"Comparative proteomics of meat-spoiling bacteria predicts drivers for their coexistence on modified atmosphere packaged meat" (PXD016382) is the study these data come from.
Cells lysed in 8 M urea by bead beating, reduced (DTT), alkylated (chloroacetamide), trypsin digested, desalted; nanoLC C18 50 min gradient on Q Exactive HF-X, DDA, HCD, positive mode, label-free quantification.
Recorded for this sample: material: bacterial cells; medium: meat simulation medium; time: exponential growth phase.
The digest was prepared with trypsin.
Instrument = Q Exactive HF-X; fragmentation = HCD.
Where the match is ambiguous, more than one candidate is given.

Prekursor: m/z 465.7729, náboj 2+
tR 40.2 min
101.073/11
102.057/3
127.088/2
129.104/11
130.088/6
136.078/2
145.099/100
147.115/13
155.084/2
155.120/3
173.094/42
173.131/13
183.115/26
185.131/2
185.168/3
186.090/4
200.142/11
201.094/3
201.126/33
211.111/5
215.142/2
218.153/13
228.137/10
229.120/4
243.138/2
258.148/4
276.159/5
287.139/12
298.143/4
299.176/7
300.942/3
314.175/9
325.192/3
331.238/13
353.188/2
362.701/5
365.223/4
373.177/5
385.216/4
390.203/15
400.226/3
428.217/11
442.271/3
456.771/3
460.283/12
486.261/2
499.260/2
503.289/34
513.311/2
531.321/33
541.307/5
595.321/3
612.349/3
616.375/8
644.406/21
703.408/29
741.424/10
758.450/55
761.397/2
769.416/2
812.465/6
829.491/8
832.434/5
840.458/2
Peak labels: 147.12 [y(1) +K]; 218.15 [y(2) +A]; 331.24 [y(3) +L]; 460.28 [y(4) +E]; 531.32 [y(5) +A]; 644.41 [y(6) +L]; 758.45 [y(7) +N]; 829.49 [y(8) +A]; 173.09 [b(2) +TA]; 287.14 [b(3) +N]; 400.23 [b(4) +L]; 129.10 [y(1)-H2O]; 130.09 [y(1)-NH3]; 200.14 [y(2)-H2O]; 201.13 [y(2)-NH3]; 442.27 [y(4)-H2O]; 513.31 [y(5)-H2O]; 741.42 [y(7)-NH3]; 812.47 [y(8)-NH3]; 155.08 [b(2)-H2O]; 145.10 [a(2)]; 456.77 [parent-H2O(2+)]; 185.13 [int LA]; 186.09 [int AN]; 215.14 [int EL-CO]; 228.14 [int NL]; 243.14 [int EL]; 299.18 [int ANL]; 314.18 [int LAE]; 385.22 [int AELA]; 428.22 [int NLAE]; 102.06 [immonium E]
Suggested sequence: TANLAELAK - confident, 99%
PTMs: none
Precursor mass error: +14.0 ppm
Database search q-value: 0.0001
Protein: Bifunctional protein FolD (folD, A0AAW9JXU3)
Location: 187-195
Residues the ladder does not order: none